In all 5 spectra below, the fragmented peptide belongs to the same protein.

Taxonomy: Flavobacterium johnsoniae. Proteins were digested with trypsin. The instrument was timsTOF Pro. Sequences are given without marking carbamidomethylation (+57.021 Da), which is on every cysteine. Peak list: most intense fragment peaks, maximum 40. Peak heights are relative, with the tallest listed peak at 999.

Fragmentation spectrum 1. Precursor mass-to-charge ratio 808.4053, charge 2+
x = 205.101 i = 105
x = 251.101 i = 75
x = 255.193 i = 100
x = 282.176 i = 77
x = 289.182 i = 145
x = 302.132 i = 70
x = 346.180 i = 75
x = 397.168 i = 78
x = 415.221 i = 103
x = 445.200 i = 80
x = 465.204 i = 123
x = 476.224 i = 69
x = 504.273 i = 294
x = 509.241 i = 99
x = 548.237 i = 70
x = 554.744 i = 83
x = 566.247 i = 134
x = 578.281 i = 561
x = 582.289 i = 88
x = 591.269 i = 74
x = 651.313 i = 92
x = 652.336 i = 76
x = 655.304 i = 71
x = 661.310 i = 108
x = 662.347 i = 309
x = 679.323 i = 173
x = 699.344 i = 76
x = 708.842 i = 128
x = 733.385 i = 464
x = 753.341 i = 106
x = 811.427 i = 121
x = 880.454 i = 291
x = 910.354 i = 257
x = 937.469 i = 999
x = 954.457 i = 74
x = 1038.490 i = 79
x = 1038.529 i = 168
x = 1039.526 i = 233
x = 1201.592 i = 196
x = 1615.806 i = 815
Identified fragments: 282.176: b3-H2O; 289.182: y3; 415.221: b4; 504.273: y5; 578.281: b5; 661.310: b6-H2O; 662.347: y7; 679.323: b6; 699.344: y14-H2O++; 733.385: y8; 880.454: y9; 937.469: y10; 954.457: b9; 1038.529: y11; 1201.592: y12; 1615.806: precursor
Ranking:
1. ISVN(deam)YTGFAGTSQAAK, 0.98

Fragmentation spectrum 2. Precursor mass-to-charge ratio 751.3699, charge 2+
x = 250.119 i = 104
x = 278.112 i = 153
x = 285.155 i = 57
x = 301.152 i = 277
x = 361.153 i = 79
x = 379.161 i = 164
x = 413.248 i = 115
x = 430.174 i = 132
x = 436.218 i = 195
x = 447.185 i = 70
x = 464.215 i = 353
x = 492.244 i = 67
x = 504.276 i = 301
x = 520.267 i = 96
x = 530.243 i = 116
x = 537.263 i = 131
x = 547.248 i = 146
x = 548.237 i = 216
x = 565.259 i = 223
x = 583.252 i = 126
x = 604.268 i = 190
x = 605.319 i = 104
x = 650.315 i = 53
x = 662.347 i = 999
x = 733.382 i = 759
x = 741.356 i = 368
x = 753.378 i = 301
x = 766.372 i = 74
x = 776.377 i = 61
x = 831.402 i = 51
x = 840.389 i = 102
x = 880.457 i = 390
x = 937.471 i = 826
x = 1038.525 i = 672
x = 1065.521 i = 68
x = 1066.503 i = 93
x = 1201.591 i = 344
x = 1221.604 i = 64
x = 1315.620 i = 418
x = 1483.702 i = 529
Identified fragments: 250.119: int(NY-CO); 278.112: int(NY); 301.152: b3; 361.153: int(NYT-H2O); 379.161: int(NYT); 436.218: a4; 447.185: b4-NH3; 464.215: b4; 504.276: y5; 537.263: a5; 547.248: b5-H2O; 548.237: b5-NH3; 565.259: b5; 604.268: b6-H2O; 605.319: y6; 662.347: y7; 733.382: y8; 840.389: b8; 880.457: y9; 937.471: y10; 1038.525: y11; 1201.591: y12; 1315.620: y13
Ranking:
1. SVNYTGFAGTSQAAK, 0.99

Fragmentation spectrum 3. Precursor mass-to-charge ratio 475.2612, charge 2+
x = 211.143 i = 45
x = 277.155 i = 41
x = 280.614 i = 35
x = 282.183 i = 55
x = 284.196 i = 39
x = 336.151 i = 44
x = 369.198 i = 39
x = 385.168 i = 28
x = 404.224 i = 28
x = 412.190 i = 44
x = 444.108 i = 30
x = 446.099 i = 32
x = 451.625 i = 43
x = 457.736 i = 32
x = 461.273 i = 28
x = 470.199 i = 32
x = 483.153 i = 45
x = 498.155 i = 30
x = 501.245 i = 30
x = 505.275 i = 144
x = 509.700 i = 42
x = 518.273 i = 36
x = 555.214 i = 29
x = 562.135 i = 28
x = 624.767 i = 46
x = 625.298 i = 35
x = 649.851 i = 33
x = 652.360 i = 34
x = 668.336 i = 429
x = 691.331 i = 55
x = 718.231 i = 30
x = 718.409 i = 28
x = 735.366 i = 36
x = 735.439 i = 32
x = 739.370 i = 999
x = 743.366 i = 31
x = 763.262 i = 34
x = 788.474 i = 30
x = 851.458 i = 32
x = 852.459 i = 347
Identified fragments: 211.143: b2; 282.183: b3; 404.224: y3; 505.275: y4; 668.336: y5; 739.370: y6; 852.459: y7
Ranking:
1. PLAYTQTR, 0.99

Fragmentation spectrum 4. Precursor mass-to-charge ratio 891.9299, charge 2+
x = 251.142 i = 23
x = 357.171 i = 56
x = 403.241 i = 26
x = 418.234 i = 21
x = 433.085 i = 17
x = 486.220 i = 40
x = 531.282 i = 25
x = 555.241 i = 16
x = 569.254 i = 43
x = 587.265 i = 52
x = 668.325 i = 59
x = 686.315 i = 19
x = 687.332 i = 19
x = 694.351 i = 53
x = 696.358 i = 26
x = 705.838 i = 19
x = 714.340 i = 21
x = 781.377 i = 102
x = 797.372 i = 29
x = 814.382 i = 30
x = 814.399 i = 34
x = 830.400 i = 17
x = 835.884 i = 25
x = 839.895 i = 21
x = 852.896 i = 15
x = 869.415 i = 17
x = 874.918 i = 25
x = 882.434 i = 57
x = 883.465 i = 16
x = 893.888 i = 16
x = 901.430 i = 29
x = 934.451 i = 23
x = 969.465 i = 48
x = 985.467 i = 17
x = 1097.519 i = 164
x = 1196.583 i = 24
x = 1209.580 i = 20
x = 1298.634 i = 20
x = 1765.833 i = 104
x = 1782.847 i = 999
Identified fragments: 357.171: b4; 486.220: b5; 531.282: y4; 569.254: b6-H2O; 587.265: b6; 668.325: b7-H2O; 694.351: y5; 781.377: y6; 797.372: b8-NH3; 814.399: b8; 882.434: y7; 901.430: b9; 969.465: y8; 985.467: b10-NH3; 1097.519: y9; 1196.583: y10; 1782.847: precursor
Ranking:
1. IAGDETVQSTSYEINR, 0.99

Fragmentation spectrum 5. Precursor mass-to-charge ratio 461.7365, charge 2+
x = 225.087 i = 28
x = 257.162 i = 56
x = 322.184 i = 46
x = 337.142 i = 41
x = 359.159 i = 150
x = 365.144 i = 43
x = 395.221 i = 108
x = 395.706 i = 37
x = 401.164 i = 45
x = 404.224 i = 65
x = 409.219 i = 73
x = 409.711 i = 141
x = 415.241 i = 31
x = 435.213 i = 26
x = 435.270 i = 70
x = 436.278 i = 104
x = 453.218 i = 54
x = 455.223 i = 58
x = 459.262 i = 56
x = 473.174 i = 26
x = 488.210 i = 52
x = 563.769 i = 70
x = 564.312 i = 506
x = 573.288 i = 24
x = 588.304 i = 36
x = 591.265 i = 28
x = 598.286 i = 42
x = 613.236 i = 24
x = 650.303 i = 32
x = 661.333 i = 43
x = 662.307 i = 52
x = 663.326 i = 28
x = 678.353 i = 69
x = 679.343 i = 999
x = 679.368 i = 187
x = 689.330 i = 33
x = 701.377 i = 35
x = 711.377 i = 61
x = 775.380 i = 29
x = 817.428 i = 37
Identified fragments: 322.184: y2; 359.159: b3; 395.221: y6-H2O++; 395.706: y6-NH3++; 404.224: y6++; 435.270: y3; 453.218: precursor-NH3++; 564.312: y4; 661.333: y5-H2O; 662.307: y5-NH3; 679.343: y5
Ranking:
1. DKN(deam)ELFR, 0.99

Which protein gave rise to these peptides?
TonB-linked outer membrane protein, SusC/RagA family (SAMN05444388_101374, A0A1M5GE35).

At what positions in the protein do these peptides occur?
ISVNYTGFAGTSQAAK (235-250), SVNYTGFAGTSQAAK (236-250), PLAYTQTR (439-446), DKNELFR (501-507), IAGDETVQSTSYEINR (800-815).

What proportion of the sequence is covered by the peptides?
Together they cover 47 out of 1049 residues (4%).